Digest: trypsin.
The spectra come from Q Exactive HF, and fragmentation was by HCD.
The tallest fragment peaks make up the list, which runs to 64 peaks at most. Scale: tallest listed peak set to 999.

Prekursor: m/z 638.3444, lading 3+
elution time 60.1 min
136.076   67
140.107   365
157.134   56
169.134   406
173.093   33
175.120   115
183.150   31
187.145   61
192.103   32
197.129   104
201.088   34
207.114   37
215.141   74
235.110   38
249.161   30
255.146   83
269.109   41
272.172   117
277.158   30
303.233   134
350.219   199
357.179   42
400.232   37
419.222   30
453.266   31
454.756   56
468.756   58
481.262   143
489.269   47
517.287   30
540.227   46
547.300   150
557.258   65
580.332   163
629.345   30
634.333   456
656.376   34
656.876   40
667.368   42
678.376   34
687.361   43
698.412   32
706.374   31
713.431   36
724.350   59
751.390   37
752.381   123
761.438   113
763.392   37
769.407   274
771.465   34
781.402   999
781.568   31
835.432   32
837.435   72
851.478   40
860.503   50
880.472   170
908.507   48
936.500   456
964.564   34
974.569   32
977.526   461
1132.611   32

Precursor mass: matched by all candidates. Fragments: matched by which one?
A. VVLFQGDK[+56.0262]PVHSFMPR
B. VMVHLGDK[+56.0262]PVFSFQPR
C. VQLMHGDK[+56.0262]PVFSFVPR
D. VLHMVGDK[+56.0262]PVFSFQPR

D fits best. Matched b and y fragment ions: 2 for A, 15 for B, 3 for C and 17 for D.

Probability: 0.90
Peaks accounted for:
169.134	int. PV-28
175.120	y1
192.103	y3-17^2
197.129	int. PV
207.114	int. FS-28
235.110	int. FS
255.146	y2-17
269.109	int. HM
272.172	y2
350.219	b3
357.179	int. GDK[+56.0262]
400.232	y3
453.266	a4
468.756	b8^2
481.262	b4
489.269	y8^2
517.287	b9^2
547.300	y4
580.332	b5
634.333	y5
752.381	b7
763.392	y6-18
781.402	y6
880.472	y7
908.507	a8
936.500	b8
977.526	y8
1132.611	b10